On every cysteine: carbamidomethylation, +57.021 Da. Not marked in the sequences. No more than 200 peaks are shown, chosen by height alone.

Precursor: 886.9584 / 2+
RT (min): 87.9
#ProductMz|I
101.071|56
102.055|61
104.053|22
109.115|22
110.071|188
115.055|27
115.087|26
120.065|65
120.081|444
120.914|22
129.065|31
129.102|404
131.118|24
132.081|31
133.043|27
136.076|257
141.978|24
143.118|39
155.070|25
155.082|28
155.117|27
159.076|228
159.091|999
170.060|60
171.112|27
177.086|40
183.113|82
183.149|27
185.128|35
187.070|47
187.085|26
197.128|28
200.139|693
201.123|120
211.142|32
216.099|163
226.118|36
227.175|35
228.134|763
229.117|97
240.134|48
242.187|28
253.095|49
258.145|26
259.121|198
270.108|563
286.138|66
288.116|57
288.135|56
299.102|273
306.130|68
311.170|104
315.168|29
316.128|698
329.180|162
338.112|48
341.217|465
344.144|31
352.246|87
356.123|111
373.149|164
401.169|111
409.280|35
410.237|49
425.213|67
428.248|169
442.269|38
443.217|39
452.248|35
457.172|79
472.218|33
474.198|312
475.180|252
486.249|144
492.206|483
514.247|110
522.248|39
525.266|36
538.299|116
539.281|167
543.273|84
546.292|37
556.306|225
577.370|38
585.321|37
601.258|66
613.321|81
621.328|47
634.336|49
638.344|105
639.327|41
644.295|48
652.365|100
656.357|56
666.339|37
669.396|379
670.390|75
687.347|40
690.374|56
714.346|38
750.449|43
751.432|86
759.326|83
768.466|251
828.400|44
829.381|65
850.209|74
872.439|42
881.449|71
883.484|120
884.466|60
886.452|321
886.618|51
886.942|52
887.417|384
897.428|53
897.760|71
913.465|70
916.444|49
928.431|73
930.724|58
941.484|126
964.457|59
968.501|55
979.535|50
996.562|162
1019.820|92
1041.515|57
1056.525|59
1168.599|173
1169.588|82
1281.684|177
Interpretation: NILSQIVDIDGIWEGT
Conf.: very strong
Chemical formula: C79H125N19O27 | Calculated monoisotopic mass: 1771.8992 Da | Mass error: +1.7 ppm | Cleavages seen: 13 of 15 | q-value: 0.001 | Taxon: Mus musculus | Observed mass: 1771.902 Da | Residues whose order the peaks leave open: N1-I2, D10-G11
Fragment annotation:
101.071 → immonium Q
102.055 → y1-H2O
120.065 → y1
143.118 → internal GI-CO
159.076 → y2-H2O
159.091 → immonium W
171.112 → internal GI
177.086 → y2
183.113 → internal LS-H2O
187.070 → internal EG
200.139 → a2
201.123 → internal LS
216.099 → internal SQ
227.175 → internal IL
228.134 → b2
229.117 → internal DI
286.138 → internal IDG
288.116 → y3-H2O
288.135 → internal WE-CO
306.130 → y3
311.170 → internal LSQ-H2O
316.128 → internal WE
329.180 → internal LSQ
341.217 → b3
344.144 → internal DID
373.149 → internal WEG
410.237 → b4-H2O
428.248 → b4
472.218 → internal DGIW
474.198 → y4-H2O
492.206 → y4
538.299 → b5-H2O
539.281 → b5-NH3
556.306 → b5
644.295 → y6-H2O
652.365 → b6-NH3
669.396 → b6
750.449 → b7-H2O
751.432 → b7-NH3
759.326 → y7-H2O
768.466 → b7
883.484 → b8
979.535 → b9-NH3
996.562 → b9
1168.599 → b11
1281.684 → b12

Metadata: The biological source of the sample is Mus musculus. The study asks whether raised plasma GLP-1 and PYY after bariatric surgery come from changes in gut hormone production. Peptides were profiled in stomach, intestinal regions and pancreas of mice after vertical sleeve gastrectomy or sham surgery. Experimental condition: extract: 80% acetonitrile supernatant, HLB solid phase extraction, reduced and alkylated peptides. Sample preparation did not include digestion with a protease. Data acquired on Q Exactive.